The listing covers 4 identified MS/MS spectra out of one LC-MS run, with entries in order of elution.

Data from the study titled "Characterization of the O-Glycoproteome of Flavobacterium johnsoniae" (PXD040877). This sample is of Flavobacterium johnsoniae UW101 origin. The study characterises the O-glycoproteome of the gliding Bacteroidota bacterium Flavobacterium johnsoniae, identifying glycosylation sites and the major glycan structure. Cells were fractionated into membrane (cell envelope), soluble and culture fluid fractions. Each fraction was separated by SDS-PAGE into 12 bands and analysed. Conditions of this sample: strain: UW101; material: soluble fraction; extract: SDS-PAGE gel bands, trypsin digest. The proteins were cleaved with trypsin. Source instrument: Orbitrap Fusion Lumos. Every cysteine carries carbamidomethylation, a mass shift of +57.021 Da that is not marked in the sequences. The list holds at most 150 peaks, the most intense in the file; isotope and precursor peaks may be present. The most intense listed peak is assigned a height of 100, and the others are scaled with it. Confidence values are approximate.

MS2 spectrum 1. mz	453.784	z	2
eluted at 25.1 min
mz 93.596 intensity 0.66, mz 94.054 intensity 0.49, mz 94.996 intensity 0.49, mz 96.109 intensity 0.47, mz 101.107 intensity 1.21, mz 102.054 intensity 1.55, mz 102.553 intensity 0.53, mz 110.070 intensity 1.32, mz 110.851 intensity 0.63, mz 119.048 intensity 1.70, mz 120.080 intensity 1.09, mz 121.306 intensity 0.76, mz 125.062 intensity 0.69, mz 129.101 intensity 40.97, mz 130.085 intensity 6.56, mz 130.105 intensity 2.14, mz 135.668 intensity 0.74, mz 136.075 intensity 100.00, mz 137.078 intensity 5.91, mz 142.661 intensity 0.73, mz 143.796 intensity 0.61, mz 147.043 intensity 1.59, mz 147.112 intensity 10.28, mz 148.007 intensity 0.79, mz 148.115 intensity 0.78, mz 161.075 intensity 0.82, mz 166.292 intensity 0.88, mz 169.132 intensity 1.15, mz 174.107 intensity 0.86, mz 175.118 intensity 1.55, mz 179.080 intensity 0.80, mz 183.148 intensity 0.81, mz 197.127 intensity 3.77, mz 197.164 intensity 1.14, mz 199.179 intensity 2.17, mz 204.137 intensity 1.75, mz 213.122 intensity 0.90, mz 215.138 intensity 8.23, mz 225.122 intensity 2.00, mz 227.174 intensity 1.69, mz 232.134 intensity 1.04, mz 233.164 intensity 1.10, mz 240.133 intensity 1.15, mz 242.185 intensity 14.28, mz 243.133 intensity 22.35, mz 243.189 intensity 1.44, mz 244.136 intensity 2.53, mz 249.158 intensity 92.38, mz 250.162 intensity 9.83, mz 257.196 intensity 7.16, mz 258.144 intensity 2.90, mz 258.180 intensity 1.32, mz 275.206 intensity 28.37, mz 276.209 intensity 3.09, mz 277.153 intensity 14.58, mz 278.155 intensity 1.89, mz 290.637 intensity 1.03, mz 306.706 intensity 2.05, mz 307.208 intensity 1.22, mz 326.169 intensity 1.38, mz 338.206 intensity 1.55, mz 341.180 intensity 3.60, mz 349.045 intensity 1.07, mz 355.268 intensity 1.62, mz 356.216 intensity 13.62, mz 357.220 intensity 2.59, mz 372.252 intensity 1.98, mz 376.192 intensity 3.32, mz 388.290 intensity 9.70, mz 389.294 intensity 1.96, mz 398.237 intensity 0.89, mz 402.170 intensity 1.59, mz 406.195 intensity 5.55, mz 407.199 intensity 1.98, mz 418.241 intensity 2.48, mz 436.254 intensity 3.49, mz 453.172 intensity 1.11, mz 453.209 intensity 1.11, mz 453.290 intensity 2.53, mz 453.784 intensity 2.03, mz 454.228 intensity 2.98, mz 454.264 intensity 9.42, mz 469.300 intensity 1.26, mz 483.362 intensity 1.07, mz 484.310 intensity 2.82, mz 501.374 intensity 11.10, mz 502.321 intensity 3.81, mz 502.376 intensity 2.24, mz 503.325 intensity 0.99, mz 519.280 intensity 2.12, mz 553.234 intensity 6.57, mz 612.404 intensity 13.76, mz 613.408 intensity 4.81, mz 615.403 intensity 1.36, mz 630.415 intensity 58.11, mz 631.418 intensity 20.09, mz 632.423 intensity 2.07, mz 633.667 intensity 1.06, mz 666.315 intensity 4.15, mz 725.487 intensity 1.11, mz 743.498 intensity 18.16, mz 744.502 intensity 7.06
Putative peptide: YIELIKK 99%
Matched peaks:
ion	m/z
immonium Y	136.075
a2+	249.158
y5+	630.415
y1-H2O+	129.101
y2+	275.206
IE internal	243.133
y5+ isotope	631.418
y6+	743.498
b2+	277.153
IK internal	242.185
y5-H2O+	612.404
IEL internal	356.216
y4+	501.374
y1+	147.112
a2+ isotope	250.162
y3+	388.290
IE-CO internal	215.138
y2-H2O+	257.196
y6+ isotope	744.502
y1-NH3+	130.085
immonium Y isotope	137.078
b3+	406.195
y5-H2O+ isotope	613.408
y2+ isotope	276.209
ELIK internal	484.310
IEL internal isotope	357.220
IE internal isotope	244.136
y4+ isotope	502.376
LI-CO internal	199.179
y1-H2O+ isotope	130.105
b4+	519.280
y5+ 2nd isotope	632.423
y5-H2O++	306.706
p++	453.784
IE-H2O internal	225.122
y6++	372.252
b3+ isotope	407.199
y3+ isotope	389.294
b2+ isotope	278.155
LI internal	227.174
LIK internal	355.268
IEL-H2O internal	338.206
immonium E	102.054
IK internal isotope	243.189
y2-NH3+	258.180
IELI internal	469.300
y5-H2O++ isotope	307.208
immonium K	101.107
y6-H2O+	725.487
y4-H2O+	483.362
y1+ isotope	148.115

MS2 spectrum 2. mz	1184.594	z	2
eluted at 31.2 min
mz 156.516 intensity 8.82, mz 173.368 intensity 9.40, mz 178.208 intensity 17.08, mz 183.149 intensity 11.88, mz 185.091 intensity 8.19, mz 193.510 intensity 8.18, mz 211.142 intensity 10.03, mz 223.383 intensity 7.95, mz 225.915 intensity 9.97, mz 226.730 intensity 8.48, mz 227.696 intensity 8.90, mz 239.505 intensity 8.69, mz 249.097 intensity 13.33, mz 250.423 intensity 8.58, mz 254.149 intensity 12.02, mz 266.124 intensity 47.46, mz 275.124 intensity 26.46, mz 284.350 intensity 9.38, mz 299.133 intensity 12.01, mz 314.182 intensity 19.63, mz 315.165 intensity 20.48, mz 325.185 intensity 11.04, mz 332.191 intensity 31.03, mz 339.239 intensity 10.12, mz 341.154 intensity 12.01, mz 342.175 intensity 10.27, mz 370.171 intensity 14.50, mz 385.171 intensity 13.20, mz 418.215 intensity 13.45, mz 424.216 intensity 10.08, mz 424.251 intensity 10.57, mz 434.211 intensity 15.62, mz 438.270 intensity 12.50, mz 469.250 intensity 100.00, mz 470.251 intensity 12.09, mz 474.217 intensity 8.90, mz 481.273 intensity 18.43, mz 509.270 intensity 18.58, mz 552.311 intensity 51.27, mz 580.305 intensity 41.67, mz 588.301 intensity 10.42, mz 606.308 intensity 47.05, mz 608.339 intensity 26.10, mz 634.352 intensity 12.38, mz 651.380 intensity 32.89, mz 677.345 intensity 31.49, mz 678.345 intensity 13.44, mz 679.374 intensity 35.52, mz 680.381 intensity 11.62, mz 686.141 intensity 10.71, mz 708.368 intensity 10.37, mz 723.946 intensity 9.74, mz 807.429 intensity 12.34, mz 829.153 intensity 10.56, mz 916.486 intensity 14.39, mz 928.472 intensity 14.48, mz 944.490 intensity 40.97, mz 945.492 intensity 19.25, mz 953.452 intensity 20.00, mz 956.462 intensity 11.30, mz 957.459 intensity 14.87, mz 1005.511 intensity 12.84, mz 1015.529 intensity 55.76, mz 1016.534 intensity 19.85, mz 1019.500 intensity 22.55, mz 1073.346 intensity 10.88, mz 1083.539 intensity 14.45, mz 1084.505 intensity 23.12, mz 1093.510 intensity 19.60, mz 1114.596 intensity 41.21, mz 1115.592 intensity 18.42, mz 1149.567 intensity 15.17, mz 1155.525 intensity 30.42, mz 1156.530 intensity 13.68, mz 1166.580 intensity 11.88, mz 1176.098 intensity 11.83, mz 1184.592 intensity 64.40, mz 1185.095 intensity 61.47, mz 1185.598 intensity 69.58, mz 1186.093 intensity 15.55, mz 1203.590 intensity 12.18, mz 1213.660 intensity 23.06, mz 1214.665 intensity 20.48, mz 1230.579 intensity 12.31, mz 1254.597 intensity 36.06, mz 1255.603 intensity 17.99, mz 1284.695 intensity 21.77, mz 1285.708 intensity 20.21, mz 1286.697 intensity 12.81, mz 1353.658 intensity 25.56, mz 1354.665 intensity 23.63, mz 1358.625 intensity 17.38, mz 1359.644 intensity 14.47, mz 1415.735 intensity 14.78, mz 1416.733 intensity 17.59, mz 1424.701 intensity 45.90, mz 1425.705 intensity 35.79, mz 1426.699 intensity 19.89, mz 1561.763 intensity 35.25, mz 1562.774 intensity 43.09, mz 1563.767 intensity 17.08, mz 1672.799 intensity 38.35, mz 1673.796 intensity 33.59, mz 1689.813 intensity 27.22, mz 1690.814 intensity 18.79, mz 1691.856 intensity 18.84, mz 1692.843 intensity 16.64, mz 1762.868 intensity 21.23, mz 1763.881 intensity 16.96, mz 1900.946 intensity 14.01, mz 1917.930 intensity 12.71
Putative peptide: APSGGPLVQHAVVAMFEAHHQGK 99%
Matched peaks:
ion	m/z
y4+	469.250
p++ 2nd isotope	1185.598
p++	1184.592
p++ isotope	1185.095
b11+	1015.529
a7+	552.311
QH internal	266.124
y5+	606.308
y13+	1424.701
y14+ isotope	1562.774
b7+	580.305
b12+	1114.596
b10+	944.490
y15-NH3+	1672.799
y11+	1254.597
y13+ isotope	1425.705
b8+	679.374
y14+	1561.763
y15-NH3+ isotope	1673.796
a8+	651.380
y6+	677.345
y3+	332.191
y10+	1155.525
y15+	1689.813
HH internal	275.124
y12+	1353.658
y12+ isotope	1354.665
y9+	1084.505
b13+	1213.660
b14+	1284.695
b18+	1762.868
y3-NH3+	315.165
b13+ isotope	1214.665
b14+ isotope	1285.708
y8+	953.452
y13+ 2nd isotope	1426.699
b11+ isotope	1016.534
y3-H2O+	314.182
b10+ isotope	945.492
b17+	1691.856
y15+ isotope	1690.814
PSGGPL internal	509.270
b12+ isotope	1115.592
y11+ isotope	1255.603
b15+ isotope	1416.733
y14+ 2nd isotope	1563.767
b18+ isotope	1763.881
p++ 3rd isotope	1186.093
b15+	1415.735
b5+	370.171
y10+ isotope	1156.530
y6+ isotope	678.345
PLVQ internal	438.270
b9+	807.429
y4+ isotope	470.251
PSGG internal	299.133
PL-CO internal	183.149
p-NH3++	1176.098
b8+ isotope	680.381
GGPL internal	325.185
b15++	708.368
a5+	342.175
PL internal	211.142
AHHQ internal	474.217
PS internal	185.091

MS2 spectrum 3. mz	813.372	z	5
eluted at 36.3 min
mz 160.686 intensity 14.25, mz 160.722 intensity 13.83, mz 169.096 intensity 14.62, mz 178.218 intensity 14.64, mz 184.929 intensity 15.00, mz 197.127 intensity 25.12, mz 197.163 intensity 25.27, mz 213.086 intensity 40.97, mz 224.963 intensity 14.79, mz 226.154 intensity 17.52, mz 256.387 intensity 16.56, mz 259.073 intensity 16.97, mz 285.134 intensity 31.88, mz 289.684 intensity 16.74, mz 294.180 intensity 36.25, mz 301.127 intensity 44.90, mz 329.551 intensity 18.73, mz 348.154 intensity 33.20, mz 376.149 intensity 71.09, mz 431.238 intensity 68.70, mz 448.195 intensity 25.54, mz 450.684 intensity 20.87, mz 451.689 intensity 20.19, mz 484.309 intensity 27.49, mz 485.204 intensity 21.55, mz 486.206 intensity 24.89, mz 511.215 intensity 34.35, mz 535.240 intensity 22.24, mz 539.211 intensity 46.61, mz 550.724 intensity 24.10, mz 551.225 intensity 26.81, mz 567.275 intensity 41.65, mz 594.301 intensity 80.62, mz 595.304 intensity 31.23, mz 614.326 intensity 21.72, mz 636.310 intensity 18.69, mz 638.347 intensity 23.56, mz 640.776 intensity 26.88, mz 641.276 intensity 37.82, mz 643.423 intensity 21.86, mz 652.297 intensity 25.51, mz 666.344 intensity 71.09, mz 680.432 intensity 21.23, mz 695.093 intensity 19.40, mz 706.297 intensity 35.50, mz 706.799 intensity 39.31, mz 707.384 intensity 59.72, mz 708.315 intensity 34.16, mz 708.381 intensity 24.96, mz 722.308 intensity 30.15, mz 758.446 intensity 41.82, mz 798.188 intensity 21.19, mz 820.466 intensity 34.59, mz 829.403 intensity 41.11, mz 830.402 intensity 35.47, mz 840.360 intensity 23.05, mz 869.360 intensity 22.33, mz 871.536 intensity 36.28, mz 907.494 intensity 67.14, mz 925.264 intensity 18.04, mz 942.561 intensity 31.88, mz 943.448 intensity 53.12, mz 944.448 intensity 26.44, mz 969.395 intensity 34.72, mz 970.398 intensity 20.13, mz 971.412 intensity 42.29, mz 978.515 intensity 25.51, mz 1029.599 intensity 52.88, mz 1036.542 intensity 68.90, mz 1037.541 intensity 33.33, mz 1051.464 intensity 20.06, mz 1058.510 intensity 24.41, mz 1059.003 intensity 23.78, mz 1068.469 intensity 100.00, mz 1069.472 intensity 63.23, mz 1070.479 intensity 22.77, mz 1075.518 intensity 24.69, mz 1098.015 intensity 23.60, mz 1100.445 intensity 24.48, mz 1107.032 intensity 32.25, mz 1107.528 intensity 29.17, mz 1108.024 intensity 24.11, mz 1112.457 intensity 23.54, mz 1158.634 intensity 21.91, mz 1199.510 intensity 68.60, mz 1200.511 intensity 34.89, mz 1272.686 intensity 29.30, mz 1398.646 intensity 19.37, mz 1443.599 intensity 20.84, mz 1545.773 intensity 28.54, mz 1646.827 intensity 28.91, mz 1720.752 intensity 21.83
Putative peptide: MPAGNEYHAEVPDYYLPPKEDVYNSM[Oxidation]ESLIYHFK 90%
Matched peaks:
ion	m/z
y4+	594.301
PDY internal	376.149
PPKEDV internal	666.344
y8+	1036.542
y3+	431.238
b11+	1199.510
y7+	907.494
y5+	707.384
PDYY internal	539.211
PPKED internal	567.275
b13++ isotope	706.799
y2+	294.180
b13++	706.297
b11+ isotope	1200.511
y6+	820.466
y8+ isotope	1037.541
y18++	1107.032
y4+ isotope	595.304
y18++ isotope	1107.528
b10++ isotope	551.225
YHF internal	448.195
PDYYL internal	652.297
y5+ isotope	708.381
b9++	486.206
b10+	1100.445
y17++	1058.510
y18++ 2nd isotope	1108.024
b10++	550.724
y17++ isotope	1059.003
y18-H2O++	1098.015
b15++	869.360
b8++	450.684
Likely interfering peptide: KIELPVITGSENESAIDINKLR [z=3] - b4+ 484.309, y5+ 643.423, b6+ 680.432, y6+ 758.446, y7+ 871.536, y9+ 1029.599, y11+ 1272.686, y14+ 1545.773, y15+ 1646.827

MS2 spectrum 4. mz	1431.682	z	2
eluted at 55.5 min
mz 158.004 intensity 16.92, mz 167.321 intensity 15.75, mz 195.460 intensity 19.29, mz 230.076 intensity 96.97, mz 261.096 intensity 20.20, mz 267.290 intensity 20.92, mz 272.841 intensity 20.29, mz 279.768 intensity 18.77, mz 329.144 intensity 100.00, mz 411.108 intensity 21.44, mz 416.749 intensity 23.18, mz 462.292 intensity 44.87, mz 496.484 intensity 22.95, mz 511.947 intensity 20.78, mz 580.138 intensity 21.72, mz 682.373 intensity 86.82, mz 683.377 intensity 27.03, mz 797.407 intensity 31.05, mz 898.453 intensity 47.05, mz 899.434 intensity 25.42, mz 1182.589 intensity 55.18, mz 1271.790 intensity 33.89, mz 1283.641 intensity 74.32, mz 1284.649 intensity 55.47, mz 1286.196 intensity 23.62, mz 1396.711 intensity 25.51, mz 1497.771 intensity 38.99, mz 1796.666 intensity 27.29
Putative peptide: DNVFSDSLSSELATLTGNLTDGYTLTK 90%
Matched peaks:
ion	m/z
b3+	329.144
b2+	230.076
y6+	682.373
y12+	1283.641
y12+ isotope	1284.649
y11+	1182.589
y8+	898.453
y4+	462.292
y14+	1497.771
y7+	797.407
y6+ isotope	683.377
y13+	1396.711